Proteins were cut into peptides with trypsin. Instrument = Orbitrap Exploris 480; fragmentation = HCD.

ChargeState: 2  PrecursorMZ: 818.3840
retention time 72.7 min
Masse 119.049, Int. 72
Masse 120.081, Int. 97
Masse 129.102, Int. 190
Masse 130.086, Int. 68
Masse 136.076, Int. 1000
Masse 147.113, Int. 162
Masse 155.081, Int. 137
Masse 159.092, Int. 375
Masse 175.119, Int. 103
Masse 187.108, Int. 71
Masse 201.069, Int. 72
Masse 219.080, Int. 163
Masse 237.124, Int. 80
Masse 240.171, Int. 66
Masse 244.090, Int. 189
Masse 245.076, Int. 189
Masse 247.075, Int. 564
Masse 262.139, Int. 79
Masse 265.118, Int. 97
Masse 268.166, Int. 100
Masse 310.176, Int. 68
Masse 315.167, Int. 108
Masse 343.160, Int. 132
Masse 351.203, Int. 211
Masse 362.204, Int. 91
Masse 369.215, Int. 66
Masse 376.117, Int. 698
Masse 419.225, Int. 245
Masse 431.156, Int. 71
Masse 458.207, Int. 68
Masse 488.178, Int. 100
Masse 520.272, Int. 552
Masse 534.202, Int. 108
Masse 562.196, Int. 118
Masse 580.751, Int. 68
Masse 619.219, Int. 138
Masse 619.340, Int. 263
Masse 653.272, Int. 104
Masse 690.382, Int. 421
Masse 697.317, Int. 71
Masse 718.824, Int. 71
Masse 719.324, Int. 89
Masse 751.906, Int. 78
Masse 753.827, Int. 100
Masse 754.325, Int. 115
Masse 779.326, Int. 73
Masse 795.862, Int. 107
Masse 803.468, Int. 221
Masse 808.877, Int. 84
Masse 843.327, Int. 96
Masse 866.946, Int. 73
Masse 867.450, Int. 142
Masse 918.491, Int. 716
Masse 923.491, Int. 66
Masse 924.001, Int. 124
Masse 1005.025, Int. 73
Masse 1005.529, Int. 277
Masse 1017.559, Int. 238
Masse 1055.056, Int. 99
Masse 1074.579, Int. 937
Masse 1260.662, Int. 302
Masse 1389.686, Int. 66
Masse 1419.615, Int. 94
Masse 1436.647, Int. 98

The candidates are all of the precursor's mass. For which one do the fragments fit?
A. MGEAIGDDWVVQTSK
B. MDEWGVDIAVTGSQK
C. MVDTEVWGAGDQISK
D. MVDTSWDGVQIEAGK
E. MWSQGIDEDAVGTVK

Option B: MDEWGVDIAVTGSQK. b and y ions matched to peaks: 1 for A, 15 for B, 1 for C, 1 for D and 1 for E.

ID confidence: very strong, 99%
Ions assigned:
y1 147.113
y3 362.204
y4 419.225
y5 520.272
y6 619.340
y7 690.382
y8 803.468
y9 918.491
y10 1017.559
y11 1074.579
y12 1260.662
b2 247.075
b3 376.117
b4 562.196
b5 619.219
y1-H2O 129.102
y1-NH3 130.086
a2 219.080
a4 534.202
int. DE 245.076
int. DEW 431.156
int. WGVD 458.207
int. DEWG 488.178
imm W 159.092